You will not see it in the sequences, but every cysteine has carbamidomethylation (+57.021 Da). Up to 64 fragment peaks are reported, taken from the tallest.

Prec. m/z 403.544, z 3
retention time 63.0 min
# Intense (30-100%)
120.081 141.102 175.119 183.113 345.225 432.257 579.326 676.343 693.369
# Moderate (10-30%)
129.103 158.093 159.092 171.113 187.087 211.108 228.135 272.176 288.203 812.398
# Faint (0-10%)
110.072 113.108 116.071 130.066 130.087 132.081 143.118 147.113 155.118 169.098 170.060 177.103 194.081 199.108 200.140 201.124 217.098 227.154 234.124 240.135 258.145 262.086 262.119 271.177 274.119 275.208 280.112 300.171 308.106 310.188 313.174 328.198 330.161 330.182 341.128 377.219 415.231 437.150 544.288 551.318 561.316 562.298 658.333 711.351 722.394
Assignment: LWPTCFEKK
How sure: 90%
PTMs: only the fixed ones | Formula: C57H85N13O14S | Intensity explained: 17% | Cleavages seen: 6 of 8 | Protein: Aldose reductase-related protein 2 (Akr1b8, P45377) | Taxon: Mus musculus | Residues the ladder does not order: L1-W2, F6-E7
Peak identities: 120.081 imm(F) | 129.103 y1-H2O | 159.092 imm(W) | 272.176 a2 | 812.398 y6 | 275.208 y2 | 147.113 y1 | 130.087 y1-NH3 | 711.351 y5 | 551.318 y4 | 300.171 b2

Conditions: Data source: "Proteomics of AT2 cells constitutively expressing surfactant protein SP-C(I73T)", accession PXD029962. The sample originates from Mus musculus. Recorded for this sample: strain: C57BL/6J; material: isolated lung alveolar type 2 cells; genotype: Sftpc I73T knock-in with Emc3 deletion in AT2 cells (I73T/CreERT;Emc3 flox/flox). Enzymatic digestion was performed using trypsin. Tandem mass spectra were obtained on Q Exactive HF by means of HCD fragmentation.